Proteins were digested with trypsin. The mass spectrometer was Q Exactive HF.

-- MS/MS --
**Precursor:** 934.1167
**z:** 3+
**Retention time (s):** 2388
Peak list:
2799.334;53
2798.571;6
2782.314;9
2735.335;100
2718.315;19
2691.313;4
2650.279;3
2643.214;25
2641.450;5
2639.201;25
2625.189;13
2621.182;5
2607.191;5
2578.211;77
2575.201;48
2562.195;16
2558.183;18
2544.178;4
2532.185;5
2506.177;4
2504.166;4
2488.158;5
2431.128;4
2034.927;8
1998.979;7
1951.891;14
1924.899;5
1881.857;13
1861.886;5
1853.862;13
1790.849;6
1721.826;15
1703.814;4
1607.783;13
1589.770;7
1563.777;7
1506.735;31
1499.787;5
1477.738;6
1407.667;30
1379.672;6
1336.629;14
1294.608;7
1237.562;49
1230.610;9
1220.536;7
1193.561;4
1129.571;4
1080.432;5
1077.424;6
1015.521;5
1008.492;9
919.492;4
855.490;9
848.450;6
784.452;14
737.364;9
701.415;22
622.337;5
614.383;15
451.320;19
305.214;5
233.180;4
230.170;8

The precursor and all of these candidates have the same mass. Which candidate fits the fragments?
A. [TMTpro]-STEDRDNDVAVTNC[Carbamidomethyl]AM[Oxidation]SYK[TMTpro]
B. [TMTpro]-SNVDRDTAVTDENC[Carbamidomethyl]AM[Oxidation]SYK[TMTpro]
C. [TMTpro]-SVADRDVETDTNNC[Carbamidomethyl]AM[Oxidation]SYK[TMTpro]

[TMTpro]-STEDRDNDVAVTNC[Carbamidomethyl]AM[Oxidation]SYK[TMTpro], choice A.

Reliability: 0.99
Matched peaks: whole tag (305.214); y1 (451.320); y2 (614.383); b3 (622.337); y3 (701.415); b4 (737.364); y4-CH4SO (784.452); y4 (848.450); y5-CH4SO (855.490); y5 (919.492); b6 (1008.492); y6-CH4SO (1015.521); y7-CH4SO (1129.571); y7 (1193.561); b8-NH3 (1220.536); y8-CH4SO (1230.610); b8 (1237.562); y8 (1294.608); b9 (1336.629); a10 (1379.672); b10 (1407.667); y11-CH4SO (1499.787); b11 (1506.735); y11 (1563.777); b12-H2O (1589.770); b12 (1607.783); b13-H2O (1703.814); b13 (1721.826); a14 (1853.862); b14 (1881.857)